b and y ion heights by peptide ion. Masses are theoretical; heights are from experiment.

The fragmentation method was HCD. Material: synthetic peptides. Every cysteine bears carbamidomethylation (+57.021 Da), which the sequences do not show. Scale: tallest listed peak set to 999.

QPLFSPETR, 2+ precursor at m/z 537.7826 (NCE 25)
175.119 18 y1
251.635 36 y4^2
276.167 214 y2
295.151 18 y5^2
339.203 18 b3
368.685 36 y6^2
425.227 71 y7^2
473.753 54 y8^2
502.262 856 y4
589.294 999 y5
736.362 303 y6
849.446 232 y7

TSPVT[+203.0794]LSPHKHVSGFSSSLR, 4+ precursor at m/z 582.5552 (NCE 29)
175.119 70 y1
189.087 929 b2
385.208 110 b4
462.267 90 y4
538.778 290 y10^2
602.825 220 y11^2
671.355 280 y12^2
713.711 490 y18^3
719.881 769 y13^2
753.389 300 y7
763.397 999 y14^2
819.939 629 y15^2
840.421 959 y8
939.489 330 y9
972.003 280 y16^2
1076.548 210 y10

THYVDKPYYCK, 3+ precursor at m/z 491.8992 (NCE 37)
147.113 130 y1
239.114 999 b2
307.143 629 y2
365.665 180 y5^2
402.177 470 b3
429.713 30 y6^2
470.207 420 y3
487.226 20 y7^2
501.246 50 b4
536.760 30 y8^2
616.273 70 b5
618.292 20 y9^2
633.270 340 y4
730.323 549 y5
858.418 70 y6
973.445 120 y7
1072.513 40 y8

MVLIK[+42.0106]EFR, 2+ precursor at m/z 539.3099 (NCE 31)
175.119 40 y1
231.116 430 b2
311.171 20 y4^2
322.187 100 y2
344.200 140 b3
367.713 80 y5^2
424.255 130 y6^2
451.230 110 y3
457.284 10 b4
621.336 549 y4
734.420 490 y5
847.504 999 y6
946.572 120 y7

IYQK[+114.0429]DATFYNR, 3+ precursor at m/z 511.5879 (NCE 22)
175.119 30 y1
226.616 30 y3^2
277.155 360 b2
289.162 130 y2
300.150 200 y4^2
324.179 10 b4^2
350.674 160 y5^2
381.693 70 b5^2
405.213 110 b3
417.211 90 b6^2
452.225 769 y3
467.735 140 b7^2
541.269 50 b8^2
564.775 260 y8^2
599.294 999 y4
628.805 749 y9^2
647.351 40 b4
700.341 539 y5
710.336 819 y10^2
762.378 70 b5
771.378 110 y6
833.415 150 b6
886.405 100 y7
934.463 130 b7
1128.543 30 y8

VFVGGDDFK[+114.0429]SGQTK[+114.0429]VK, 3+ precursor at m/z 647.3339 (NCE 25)
147.113 20 y1
246.181 20 y2
247.144 330 b2
346.213 40 b3
488.319 20 y3
552.312 20 y8^2
589.367 30 y4
625.846 30 y9^2
683.360 20 y10^2
717.425 10 y5
740.873 40 y11^2
769.384 100 y12^2
774.447 40 y6
797.895 589 y13^2
847.429 999 y14^2
847.910 709 b14^2
861.479 120 y7
920.963 140 y15^2
1103.617 20 y8

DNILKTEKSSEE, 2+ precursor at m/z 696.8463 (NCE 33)
148.060 60 y1
230.077 999 b2
277.103 30 y2
343.161 450 b3
364.135 20 y3
451.167 20 y4
456.245 70 b4
469.227 30 y8^2
525.769 40 y9^2
579.262 110 y5
582.311 40 y10^2
623.320 30 b11^2
639.333 70 y11^2
685.388 40 b6
708.305 60 y6
809.352 190 y7
814.430 50 b7
937.447 250 y8
942.525 20 b8
1050.531 160 y9